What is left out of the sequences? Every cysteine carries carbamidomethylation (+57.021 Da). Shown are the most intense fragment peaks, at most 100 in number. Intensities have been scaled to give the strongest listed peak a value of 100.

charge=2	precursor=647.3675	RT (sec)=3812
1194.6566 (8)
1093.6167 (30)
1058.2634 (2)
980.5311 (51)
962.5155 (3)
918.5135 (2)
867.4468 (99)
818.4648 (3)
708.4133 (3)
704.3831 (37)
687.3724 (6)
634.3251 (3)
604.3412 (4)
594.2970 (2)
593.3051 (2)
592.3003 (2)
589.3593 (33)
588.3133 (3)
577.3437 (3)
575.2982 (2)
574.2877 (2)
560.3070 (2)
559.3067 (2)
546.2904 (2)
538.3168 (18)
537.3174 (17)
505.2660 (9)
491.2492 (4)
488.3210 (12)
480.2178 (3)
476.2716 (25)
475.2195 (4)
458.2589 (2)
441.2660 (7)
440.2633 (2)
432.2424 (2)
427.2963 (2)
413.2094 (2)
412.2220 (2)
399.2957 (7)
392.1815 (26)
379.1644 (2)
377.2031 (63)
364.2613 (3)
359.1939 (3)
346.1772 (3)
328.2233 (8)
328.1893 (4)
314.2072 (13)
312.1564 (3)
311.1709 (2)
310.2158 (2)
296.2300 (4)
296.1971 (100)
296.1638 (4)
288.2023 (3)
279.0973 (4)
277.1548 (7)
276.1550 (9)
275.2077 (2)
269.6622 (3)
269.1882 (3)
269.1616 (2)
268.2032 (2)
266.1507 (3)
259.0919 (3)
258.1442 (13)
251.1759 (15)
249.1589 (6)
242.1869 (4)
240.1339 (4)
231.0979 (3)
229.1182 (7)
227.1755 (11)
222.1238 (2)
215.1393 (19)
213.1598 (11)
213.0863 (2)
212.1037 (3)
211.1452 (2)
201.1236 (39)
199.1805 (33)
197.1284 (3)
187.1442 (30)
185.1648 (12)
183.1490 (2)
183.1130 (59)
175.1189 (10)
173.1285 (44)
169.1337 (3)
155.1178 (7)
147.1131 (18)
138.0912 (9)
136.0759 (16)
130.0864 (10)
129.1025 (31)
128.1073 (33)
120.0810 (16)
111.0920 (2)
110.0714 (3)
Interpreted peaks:
  147.1131 y1
  276.1550 y2
  377.2031 y3
  476.2716 y4
  589.3593 y5
  704.3831 y6
  867.4468 y7
  980.5311 y8
  1093.6167 y9
  1194.6566 y10
  201.1236 b2
  314.2072 b3
  427.2963 b4
  818.4648 b7
  129.1025 y1-H2O
  130.0864 y1-NH3
  258.1442 y2-H2O
  359.1939 y3-H2O
  458.2589 y4-H2O
  962.5155 y8-H2O
  183.1130 b2-H2O
  296.1971 b3-H2O
  687.3724 b6-H2O
  173.1285 a2
  399.2957 a4
  185.1648 internal LV-CO
  187.1442 internal TL-CO
  197.1284 internal TL-H2O
  199.1805 internal LL-CO
  213.0863 internal TE-H2O
  213.1598 internal LV
  215.1393 internal TL
  227.1755 internal LL
  229.1182 internal DL
  231.0979 internal TE
  249.1589 internal LY-CO
  277.1548 internal LY
  279.0973 internal YD
  328.1893 internal DLV
  328.2233 internal TLL
  392.1815 internal LYD
  491.2492 internal YDLV
  505.2660 internal LLYD
  136.0759 imm Y
Best candidate: VTLLYDLVTEK
Confidence: 99%
Modified residues: none | Molecular formula: C60H100N12O19 | Calculated mass: 1292.7228 Da | Precursor error: -1.8 ppm | Cleavages seen: 10 of 10 | Taxon: Homo sapiens

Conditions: The sample under study is from Homo sapiens. Frag. method: HCD.